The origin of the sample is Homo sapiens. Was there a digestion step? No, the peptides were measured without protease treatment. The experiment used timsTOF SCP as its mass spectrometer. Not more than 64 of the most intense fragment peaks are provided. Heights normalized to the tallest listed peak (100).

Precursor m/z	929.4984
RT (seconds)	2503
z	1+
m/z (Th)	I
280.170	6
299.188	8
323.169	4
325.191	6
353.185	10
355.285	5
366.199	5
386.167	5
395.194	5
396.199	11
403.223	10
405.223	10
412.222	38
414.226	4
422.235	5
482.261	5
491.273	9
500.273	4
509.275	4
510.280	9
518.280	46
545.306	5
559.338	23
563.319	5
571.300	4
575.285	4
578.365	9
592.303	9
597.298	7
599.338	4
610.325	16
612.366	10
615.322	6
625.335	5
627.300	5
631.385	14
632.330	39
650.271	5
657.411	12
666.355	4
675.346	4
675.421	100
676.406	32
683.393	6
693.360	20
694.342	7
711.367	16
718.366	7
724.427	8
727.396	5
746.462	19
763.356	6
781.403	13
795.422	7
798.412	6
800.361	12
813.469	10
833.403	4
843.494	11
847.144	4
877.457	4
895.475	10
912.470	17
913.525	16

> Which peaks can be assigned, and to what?
518.280: y5
632.330: y6
412.222: b4
509.275: b5
610.325: b6
711.367: b7
798.412: b8
403.223: y4-H2O
500.273: y5-H2O
727.396: y7-H2O
395.194: b4-NH3
693.360: b7-H2O
694.342: b7-NH3
912.470: p-NH3
325.191: internal-PLN

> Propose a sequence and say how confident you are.
SPLNPTTSL (very high)

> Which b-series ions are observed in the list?
b4, b5, b6, b7 and b8.

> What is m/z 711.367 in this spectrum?
Ion b7 is the peak at m/z 711.367: the first 7 residues (SPLNPTT), charge 1+.

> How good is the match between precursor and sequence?
+4.9 ppm, based on a calculated m/z of 929.4938.